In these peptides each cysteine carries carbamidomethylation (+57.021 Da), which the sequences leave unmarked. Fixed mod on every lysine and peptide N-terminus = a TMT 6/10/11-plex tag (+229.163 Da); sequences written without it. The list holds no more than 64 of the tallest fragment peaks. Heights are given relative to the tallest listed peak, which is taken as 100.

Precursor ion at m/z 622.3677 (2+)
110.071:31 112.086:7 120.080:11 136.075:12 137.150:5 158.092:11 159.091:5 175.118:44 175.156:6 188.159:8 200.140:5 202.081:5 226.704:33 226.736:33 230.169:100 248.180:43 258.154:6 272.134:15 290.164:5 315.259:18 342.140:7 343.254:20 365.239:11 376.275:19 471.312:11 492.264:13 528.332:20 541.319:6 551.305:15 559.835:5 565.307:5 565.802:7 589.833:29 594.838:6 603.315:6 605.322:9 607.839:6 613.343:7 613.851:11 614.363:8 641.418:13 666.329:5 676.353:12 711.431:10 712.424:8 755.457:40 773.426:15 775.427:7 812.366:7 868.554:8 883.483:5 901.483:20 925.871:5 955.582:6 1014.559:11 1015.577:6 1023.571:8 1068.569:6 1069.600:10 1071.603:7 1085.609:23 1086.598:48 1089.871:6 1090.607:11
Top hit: LQGLNISNR - almost certain, 99%
Molecular formula: C50[13C]4H95N16[15N]O16
Calculated monoisotopic mass: 1242.7247 Da
Error: -3.1 ppm
Cleavages seen: 8 of 8
Neutral mass: 1242.721 Da
Order taken from the database: none
Peak labels:
ion	m/z
y1	175.118
y5	603.315
y7	773.426
y8	901.483
b1	343.254
b2	471.312
b3	528.332
b4	641.418
b5	755.457
b6	868.554
b7	955.582
y1-NH3	158.092
y2-NH3	272.134
y8-H2O	883.483
a1	315.259
prec-NH3++	613.851
immonium R-NH3	112.086
whole tag	230.169
prec-NH3++ isotope	614.363

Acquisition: Sample organism: Arabidopsis thaliana. Sample conditions: material: whole seedlings. Digestion was done with trypsin. Fragment spectra were generated by HCD and measured on Q Exactive.